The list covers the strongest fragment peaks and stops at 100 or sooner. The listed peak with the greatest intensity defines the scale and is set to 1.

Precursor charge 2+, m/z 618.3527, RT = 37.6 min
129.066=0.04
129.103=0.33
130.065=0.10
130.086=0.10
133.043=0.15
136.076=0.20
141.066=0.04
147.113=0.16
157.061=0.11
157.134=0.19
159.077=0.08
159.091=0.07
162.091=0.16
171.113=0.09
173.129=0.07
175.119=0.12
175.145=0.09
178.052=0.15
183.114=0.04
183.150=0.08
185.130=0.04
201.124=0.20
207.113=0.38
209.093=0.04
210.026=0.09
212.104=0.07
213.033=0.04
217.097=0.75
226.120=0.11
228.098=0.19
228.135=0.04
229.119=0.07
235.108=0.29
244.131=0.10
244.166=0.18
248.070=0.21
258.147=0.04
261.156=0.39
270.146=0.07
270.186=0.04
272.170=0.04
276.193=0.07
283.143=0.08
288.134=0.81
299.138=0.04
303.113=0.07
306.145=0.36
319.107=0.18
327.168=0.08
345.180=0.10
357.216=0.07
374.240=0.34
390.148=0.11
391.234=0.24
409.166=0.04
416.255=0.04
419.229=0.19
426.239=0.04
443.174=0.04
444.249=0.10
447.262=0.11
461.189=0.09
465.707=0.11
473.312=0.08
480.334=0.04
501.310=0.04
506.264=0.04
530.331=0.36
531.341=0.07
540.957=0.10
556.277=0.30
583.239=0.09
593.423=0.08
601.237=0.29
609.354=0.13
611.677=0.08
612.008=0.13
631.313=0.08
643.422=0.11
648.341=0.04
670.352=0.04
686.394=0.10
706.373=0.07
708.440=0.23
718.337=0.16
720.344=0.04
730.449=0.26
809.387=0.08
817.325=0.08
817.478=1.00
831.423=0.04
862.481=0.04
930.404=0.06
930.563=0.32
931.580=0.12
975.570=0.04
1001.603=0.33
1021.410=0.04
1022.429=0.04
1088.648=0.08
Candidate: FSAISSLGVINK [very strong]
Theoretical neutral mass: 1234.6921 Da | Precursor error: -1.0 ppm | Bonds covered: 11 of 11 | From protein: 26S proteasome non-ATPase regulatory subunit 1 (psmD1, Q54JM5) | Residues: 392-403 | Taxon: Dictyostelium discoideum | Neutral mass: 1234.691 Da | Order not fixed by the main ion series: none
Identified fragments: y1-18 at 129.10, y1-17 at 130.09, int SA-18 at 141.07, y1 at 147.11, int AI-28 at 157.13, int SA at 159.08, int LG at 171.11, int IS-28 at 173.13, int IS-18 at 183.11, int AI at 185.13, int IS at 201.12, a2 at 207.11, b2-18 at 217.10, int IN at 228.14, b2 at 235.11, y2-17 at 244.13, int SLG at 258.15, y2 at 261.16, b3-18 at 288.13, b3 at 306.15, int SSLG at 345.18, y3-17 at 357.22, y3 at 374.24, a4 at 391.23, b4 at 419.23, y4 at 473.31, y10(2+) at 501.31, b5 at 506.26, y5 at 530.33, prec-18(2+) at 609.35, y6 at 643.42, b7 at 706.37, y7 at 730.45, y8 at 817.48, b9 at 862.48, y9 at 930.56, b10 at 975.57, y10 at 1001.60, y11 at 1088.65

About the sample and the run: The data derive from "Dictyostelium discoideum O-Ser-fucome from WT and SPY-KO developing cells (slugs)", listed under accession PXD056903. The sample material stems from Dictyostelium discoideum. Anti-FOS antibody bead immunoprecipitation from CHAPS lysate, elution with methylfucoside in urea, reduction, alkylation, LysC/trypsin digestion, C18 cleanup; nanoLC 75 min gradient, Q Exactive Plus, stepped HCD, top 20. The sample: strain: AX3; genotype: wild type; treatment: immunoprecipitation with anti-O-Ser-fucose antibody; extract: anti-FOS immunoprecipitate. The protein sample was treated with trypsin for digestion. Spectra were recorded on Q Exactive Plus using HCD fragmentation.